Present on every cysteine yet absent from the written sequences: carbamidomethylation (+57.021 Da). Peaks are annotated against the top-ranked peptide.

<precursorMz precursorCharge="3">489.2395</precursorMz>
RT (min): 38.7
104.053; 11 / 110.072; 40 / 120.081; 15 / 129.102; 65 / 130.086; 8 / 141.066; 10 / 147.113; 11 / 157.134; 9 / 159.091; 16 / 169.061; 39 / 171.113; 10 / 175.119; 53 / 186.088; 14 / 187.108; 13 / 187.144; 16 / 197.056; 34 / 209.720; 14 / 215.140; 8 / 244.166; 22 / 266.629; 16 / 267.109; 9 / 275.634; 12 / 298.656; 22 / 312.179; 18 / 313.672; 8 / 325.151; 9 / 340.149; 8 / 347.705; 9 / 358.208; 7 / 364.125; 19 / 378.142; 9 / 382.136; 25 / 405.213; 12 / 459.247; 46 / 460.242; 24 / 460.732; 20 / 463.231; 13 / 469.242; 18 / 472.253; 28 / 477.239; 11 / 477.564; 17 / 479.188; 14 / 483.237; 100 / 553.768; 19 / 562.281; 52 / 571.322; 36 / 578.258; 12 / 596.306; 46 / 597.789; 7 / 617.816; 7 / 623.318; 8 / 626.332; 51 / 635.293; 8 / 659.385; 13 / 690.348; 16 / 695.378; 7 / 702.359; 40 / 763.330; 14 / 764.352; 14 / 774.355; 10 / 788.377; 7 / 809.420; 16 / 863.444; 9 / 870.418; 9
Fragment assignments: 110.072 immonium H, 120.081 immonium F, 159.091 immonium W, 175.119 y1, 197.056 b2-H2O, 298.656 y4++, 312.179 y2, 325.151 b3-H2O, 405.213 y6++, 459.247 y3, 460.732 y7-NH3++, 469.242 y7++, 483.237 prec-H2O+++, 553.768 y8-NH3++, 562.281 y8++, 596.306 y4, 617.816 y9-NH3++, 626.332 y9++, 695.378 y5, 809.420 y6, 870.418 b7
Match: [Acetyl]-DGKWQNVHFHR - very strong
Formula: C66H92N22O17
Calculated monoisotopic mass: 1464.7011 Da
Matched intensity: 48%
Cleavages seen: 9 of 10
Neutral mass: 1464.697 Da
Residues the ladder does not order: D1-G2

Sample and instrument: Origin (species): Homo sapiens. Sample details: material: cultured breast cancer cells. The digesting enzyme was trypsin. Frag. method: HCD.